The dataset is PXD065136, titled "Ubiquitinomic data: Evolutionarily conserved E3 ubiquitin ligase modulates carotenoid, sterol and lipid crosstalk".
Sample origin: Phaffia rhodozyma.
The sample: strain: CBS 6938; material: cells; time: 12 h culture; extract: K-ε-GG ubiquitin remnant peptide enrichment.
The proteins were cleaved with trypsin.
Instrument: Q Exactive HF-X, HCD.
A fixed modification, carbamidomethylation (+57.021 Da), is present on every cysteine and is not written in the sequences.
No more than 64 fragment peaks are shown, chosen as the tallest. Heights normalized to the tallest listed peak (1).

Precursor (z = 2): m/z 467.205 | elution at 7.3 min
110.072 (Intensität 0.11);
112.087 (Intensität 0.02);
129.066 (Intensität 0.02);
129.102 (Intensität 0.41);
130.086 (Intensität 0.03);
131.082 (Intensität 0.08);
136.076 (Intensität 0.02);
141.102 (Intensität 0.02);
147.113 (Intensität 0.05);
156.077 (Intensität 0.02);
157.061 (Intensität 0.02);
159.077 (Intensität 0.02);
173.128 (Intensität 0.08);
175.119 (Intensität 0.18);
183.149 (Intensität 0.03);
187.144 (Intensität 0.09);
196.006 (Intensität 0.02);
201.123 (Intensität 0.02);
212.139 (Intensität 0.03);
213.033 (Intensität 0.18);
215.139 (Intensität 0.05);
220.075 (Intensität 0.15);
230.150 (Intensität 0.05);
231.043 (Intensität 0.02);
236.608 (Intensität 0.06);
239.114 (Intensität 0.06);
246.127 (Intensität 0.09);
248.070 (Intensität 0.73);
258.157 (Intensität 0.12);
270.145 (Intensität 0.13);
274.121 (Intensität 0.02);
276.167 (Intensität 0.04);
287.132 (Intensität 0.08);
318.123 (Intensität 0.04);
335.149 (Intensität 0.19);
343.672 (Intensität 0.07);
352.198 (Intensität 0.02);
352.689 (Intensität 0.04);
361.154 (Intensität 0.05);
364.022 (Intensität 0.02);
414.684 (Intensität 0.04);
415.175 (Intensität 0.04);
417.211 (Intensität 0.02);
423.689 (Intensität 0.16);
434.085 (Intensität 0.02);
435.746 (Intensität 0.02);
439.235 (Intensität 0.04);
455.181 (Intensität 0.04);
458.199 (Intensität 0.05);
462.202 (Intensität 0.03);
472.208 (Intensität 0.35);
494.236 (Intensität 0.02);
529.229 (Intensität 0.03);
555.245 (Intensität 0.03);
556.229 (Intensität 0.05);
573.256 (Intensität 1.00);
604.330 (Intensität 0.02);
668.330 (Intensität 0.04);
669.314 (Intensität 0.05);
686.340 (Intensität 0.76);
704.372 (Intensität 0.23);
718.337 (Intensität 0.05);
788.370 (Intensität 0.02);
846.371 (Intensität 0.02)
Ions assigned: 175.119 [y_1 +R], 335.149 [y_2 +C], 472.208 [y_3 +H], 573.256 [y_4 +T], 287.132 [y_4^2+], 686.340 [y_5 +I], 343.672 [y_5^2+], 846.371 [y_6 +C], 423.689 [y_6^2+], 248.070 [b_2 +SC], 361.154 [b_3 +I], 462.202 [b_4 +T], 318.123 [y_2-NH3], 455.181 [y_3-NH3], 555.245 [y_4-H2O], 556.229 [y_4-NH3], 668.330 [y_5-H2O], 669.314 [y_5-NH3], 414.684 [y_6-H2O^2+], 415.175 [y_6-NH3^2+], 220.075 [a_2], 458.199 [parent-H2O^2+], 187.144 [int. IT-CO], 215.139 [int. IT], 239.114 [int. TH], 246.127 [int. CI-CO], 274.121 [int. CI], 352.198 [int. ITH], 110.072 [imm H], 112.087 [imm R-NH3]
Candidate: SCITHCR [0.99]
PTMs: only the fixed ones | Calculated monoisotopic mass: 932.3957 Da | Matched intensity: 70% | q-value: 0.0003 | Source protein: tRNA-dihydrouridine(16/17) synthase [NAD(P)(+)] (A0A0F7SJS1) | Residues: 524-530